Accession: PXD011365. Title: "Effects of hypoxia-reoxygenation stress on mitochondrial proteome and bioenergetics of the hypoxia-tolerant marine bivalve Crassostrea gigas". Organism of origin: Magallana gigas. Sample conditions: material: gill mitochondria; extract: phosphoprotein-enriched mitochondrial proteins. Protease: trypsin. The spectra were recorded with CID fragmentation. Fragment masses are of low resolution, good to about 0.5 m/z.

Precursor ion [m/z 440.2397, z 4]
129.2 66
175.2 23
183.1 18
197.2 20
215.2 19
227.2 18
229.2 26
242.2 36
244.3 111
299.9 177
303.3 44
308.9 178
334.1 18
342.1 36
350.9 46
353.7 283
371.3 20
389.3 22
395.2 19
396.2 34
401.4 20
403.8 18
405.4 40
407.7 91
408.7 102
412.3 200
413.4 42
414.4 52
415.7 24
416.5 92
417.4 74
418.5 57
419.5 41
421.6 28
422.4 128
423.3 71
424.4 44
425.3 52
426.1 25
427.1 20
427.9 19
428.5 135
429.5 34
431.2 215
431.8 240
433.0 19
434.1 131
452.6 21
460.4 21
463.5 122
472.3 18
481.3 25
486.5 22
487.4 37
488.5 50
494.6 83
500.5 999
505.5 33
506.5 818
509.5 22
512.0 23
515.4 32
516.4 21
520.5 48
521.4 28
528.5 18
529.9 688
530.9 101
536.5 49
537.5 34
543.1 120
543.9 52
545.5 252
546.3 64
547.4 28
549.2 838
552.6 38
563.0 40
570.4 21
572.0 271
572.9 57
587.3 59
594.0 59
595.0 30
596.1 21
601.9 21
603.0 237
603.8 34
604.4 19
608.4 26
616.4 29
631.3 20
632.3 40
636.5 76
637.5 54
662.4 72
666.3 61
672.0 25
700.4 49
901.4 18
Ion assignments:
* 175.2 = y1 +R
* 303.3 = y2 +K
* 487.4 = y4 +AL
* 244.3 = y4(2+)
* 616.4 = y5 +E
* 308.9 = y5(2+)
* 529.9 = y9(2+)
* 353.7 = y9(3+)
* 506.5 = y13(3+)
* 549.2 = y14(3+) +K
* 242.2 = b2 +IK
* 371.3 = b3 +E
* 700.4 = b6 +NSK
* 572.0 = b10(2+)
* 407.7 = y7-H2O(2+)
* 500.5 = y13-H2O(3+)
* 416.5 = y3 or y7(2+)
* 463.5 = y12(3+) or b8(2+)
ID: IKENSKPETDEALKR
ID confidence: high, 99%
Modified residues: none
Calculated monoisotopic mass: 1756.9319 Da
Mass error: -1.3 ppm
Cleavages seen: 8 of 14
Measured neutral mass: 1756.930 Da
Stretches of unproven order: N4-K6, P7-D10, A12-L13